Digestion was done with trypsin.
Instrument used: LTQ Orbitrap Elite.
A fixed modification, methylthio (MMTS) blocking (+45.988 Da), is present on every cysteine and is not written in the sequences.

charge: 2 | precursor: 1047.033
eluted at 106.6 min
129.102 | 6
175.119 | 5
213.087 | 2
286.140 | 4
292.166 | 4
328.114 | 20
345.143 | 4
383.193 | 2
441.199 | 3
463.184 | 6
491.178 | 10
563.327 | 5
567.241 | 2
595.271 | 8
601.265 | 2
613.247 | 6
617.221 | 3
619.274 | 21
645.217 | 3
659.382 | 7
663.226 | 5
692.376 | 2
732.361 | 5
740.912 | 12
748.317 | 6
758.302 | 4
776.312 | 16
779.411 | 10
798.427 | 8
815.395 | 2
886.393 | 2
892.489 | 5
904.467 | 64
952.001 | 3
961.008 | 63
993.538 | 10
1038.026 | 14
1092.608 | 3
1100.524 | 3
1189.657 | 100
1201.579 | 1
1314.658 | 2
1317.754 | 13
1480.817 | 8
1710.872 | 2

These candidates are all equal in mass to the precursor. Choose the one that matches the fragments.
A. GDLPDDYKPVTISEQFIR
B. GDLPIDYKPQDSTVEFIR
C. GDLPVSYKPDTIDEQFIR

GDLPDDYKPVTISEQFIR, option A. b and y ions that find a matching peak: 23 for A, 6 for B and 9 for C.

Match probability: 0.99
What each peak is:
175.119  y1 +R
563.327  y4 +QFI
692.376  y5 +E
779.411  y6 +S
892.489  y7 +I
993.538  y8 +T
1092.608  y9 +V
1189.657  y10 +P
1317.754  y11 +K
659.382  y11++
1480.817  y12 +Y
740.912  y12++
798.427  y13++ +D
1710.872  y14 +D
904.467  y15++ +P
961.008  y16++ +L
286.140  b3 +GDL
383.193  b4 +P
613.247  b6 +DD
776.312  b7 +Y
1100.524  b10 +KPV
1201.579  b11 +T
1314.658  b12 +I
952.001  y16-H2O++
758.302  b7-H2O
886.393  b8-H2O
748.317  a7
1038.026  precursor-H2O++
213.087  int(PD)
292.166  int(YK)
328.114  int(PDD)
345.143  int(SEQ)
441.199  int(DLPD)
491.178  int(PDDY)
619.274  int(PDDYK)